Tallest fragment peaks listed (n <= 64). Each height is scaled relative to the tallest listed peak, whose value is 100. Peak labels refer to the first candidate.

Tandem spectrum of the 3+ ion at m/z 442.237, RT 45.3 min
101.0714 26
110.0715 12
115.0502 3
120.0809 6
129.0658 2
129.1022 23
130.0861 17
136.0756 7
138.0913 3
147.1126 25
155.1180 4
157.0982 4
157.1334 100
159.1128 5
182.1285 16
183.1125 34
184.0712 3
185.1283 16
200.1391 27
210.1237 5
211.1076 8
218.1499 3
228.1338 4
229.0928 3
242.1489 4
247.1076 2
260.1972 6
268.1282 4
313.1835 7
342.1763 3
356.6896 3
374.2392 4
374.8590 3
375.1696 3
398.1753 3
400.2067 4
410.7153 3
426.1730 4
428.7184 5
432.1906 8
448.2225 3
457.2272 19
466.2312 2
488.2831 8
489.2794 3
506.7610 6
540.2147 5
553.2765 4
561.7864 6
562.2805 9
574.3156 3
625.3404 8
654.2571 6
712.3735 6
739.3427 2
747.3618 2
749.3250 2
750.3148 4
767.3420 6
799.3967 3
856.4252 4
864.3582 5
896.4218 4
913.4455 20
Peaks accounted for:
147.1126  y1
260.1972  y2
374.2392  y3
488.2831  y4
625.3404  y5
712.3735  y6
356.6896  y6^2+
799.3967  y7
400.2067  y7^2+
856.4252  y8
428.7184  y8^2+
913.4455  y9
457.2272  y9^2+
506.7610  y10^2+
185.1283  b2
313.1835  b3
129.1022  y1-18
130.0861  y1-17
896.4218  y9-17
448.2225  y9-18^2+
561.7864  y11-18^2+
562.2805  y11-17^2+
157.1334  a2
115.0502  int(GG)
157.0982  int(VG)
200.1391  int(QV-28)
228.1338  int(QV)
229.0928  int(NN)
242.1489  int(IQ)
342.1763  int(NNL)
426.1730  int(SSHN)
101.0714  Imm-Q
110.0715  Imm-H
Best hit: AIQVGGSSHNNLK
Confidence: confident
PTMs: none
Chemical formula: C55H93N19O19
Matched intensity: 70%
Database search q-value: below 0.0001
Observed mass: 1323.689 Da

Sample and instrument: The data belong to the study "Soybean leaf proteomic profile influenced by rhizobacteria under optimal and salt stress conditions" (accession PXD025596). The biological material was derived from Glycine max. For digestion, trypsin was used. Instrument used: Q Exactive HF.